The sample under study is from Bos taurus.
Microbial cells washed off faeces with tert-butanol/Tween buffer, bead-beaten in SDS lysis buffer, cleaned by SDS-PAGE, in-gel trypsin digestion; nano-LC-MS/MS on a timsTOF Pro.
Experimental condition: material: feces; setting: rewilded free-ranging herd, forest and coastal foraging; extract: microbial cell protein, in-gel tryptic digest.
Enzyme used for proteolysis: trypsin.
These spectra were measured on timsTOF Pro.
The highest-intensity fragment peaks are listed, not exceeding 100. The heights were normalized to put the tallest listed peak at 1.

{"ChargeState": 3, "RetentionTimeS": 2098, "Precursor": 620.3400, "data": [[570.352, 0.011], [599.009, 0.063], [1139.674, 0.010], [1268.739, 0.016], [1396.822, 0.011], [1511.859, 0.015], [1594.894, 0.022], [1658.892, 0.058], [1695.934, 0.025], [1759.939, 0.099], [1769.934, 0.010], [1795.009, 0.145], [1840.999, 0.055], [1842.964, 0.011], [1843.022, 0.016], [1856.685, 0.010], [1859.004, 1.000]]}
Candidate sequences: {"VTM[+15.9949]DKEGLLLLSRPDR": "probable, 90%"}
Molecular formula: C79H139N23O26S
Error: -0.0 ppm
Share of listed intensity explained: 84%
Cleavages seen: 6 of 15
Protein match: Inter-alpha-trypsin inhibitor heavy chain H4 (ITIH4, Q3T052)
Protein's organism: Bos taurus
Neutral mass: 1857.998 Da
Order not shown by the fragments: G7-R16
Identified fragments: 570.352 [y10(2+)]; 599.009 [p-64(3+)]; 1139.674 [y10]; 1268.739 [y11]; 1396.822 [y12]; 1511.859 [y13]; 1594.894 [y14-64]; 1658.892 [y14]; 1695.934 [y15-64]; 1759.939 [y15]; 1859.004 [p]